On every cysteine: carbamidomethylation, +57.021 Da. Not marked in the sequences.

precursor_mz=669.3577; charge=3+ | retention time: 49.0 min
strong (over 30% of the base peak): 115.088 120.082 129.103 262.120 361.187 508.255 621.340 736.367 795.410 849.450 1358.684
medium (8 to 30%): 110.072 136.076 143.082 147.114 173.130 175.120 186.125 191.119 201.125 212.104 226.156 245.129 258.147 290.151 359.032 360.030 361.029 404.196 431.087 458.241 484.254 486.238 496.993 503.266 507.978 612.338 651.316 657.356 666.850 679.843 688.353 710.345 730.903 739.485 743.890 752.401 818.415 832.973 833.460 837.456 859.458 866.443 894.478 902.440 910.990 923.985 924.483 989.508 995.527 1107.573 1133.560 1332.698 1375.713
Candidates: {"AAFNVKPQ(deam)GSRLDLFGER": "about even", "AAFNVKPQGSR(cit)LDLFGER": "about even"}
The fragments leave the site open.
Protein match: Mitochondrial intermediate peptidase (MIPEP, Q99797)
Position in protein: 45-62
What each peak is (top candidate):
- 120.082: immonium F
- 736.367: y6
- 849.450: y7
- 621.340: y5
- 508.255: y4
- 262.120: int. FN
- 361.187: y3
- 115.088: a2
- 1358.684: y12-NH3
- 143.082: b2
- 743.890: y13-NH3 2+
- 175.120: y1
- 1375.713: y12
- 924.483: y16-NH3 2+ M+1
- 679.843: y12-NH3 2+
- 923.985: y16-NH3 2+
- 752.401: y13 2+
- 404.196: b4
- 688.353: y12 2+
- 503.266: b5
- 226.156: int. KP
- 290.151: b3
- 486.238: b5-NH3

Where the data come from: The sample material stems from Homo sapiens. These are HCD spectra.